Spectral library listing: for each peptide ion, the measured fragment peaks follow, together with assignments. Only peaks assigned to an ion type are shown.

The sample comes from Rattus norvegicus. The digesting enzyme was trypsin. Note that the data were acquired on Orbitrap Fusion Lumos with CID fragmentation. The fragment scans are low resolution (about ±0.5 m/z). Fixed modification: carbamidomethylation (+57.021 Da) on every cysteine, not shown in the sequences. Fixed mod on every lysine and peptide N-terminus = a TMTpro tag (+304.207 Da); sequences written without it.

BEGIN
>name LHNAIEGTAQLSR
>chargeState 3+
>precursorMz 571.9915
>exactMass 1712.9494
MZ	Abund	Annotation
278.18	0.08	b2^2
335.29	0.53	b3^2
370.76	1.00	b4^2
375.26	0.04	y3
427.44	0.45	b5^2
491.99	0.59	b6^2
503.33	0.08	y4
520.49	0.12	b7^2
555.40	0.17	b2
556.48	0.06	b2 M+1
562.05	0.14	b8-H2O^2
566.09	0.23	prec-H2O^3
670.51	0.08	b10^2
675.48	0.09	y6
722.37	0.05	b4-H2O
727.11	0.07	b11^2
732.40	0.41	y7
733.42	0.13	y7 M+1
770.54	0.07	b12^2
843.48	0.08	y8-H2O
861.44	0.58	y8
862.43	0.19	y8 M+1
974.56	0.20	y9
975.56	0.10	y9 M+1
1045.57	0.05	y10
END
Match probability: 99%

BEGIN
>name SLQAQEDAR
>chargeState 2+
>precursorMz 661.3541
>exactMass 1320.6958
MZ	Abund	Annotation
246.18	0.51	y2
361.16	0.05	y3
392.31	0.06	b1
505.36	0.06	b2
615.52	0.04	b3-H2O
618.31	0.04	y5
633.45	0.21	b3
634.33	0.05	b3 M+1
652.62	0.52	prec-H2O^2
689.33	0.06	y6
704.41	0.06	b4
817.49	0.05	y7
832.50	0.06	b5
930.48	0.06	y8
961.55	0.13	b6
1076.59	1.00	b7
1077.55	0.21	b7 M+1
1147.64	0.07	b8
END
Match probability: 99%

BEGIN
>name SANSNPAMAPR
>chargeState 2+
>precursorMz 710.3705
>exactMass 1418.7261
MZ	Abund	Annotation
255.18	0.12	y2-NH3
272.25	0.09	y2
392.24	0.30	b1
463.35	0.13	b2
577.40	0.13	b3
642.39	0.47	y6
643.41	0.09	y6 M+1
664.44	0.14	b4
701.63	1.00	prec-H2O^2
739.43	0.08	y7-NH3
756.45	0.14	y7
778.42	0.88	b5
779.30	0.14	b5 M+1
843.40	0.17	y8
844.36	0.08	y8 M+1
946.47	0.25	b7
957.45	0.32	y9
958.35	0.10	y9 M+1
1028.52	0.39	y10
1029.60	0.15	y10 M+1
1077.55	0.30	b8
1078.51	0.11	b8 M+1
1148.61	0.45	b9
1149.64	0.08	b9 M+1
END
Match probability: 99%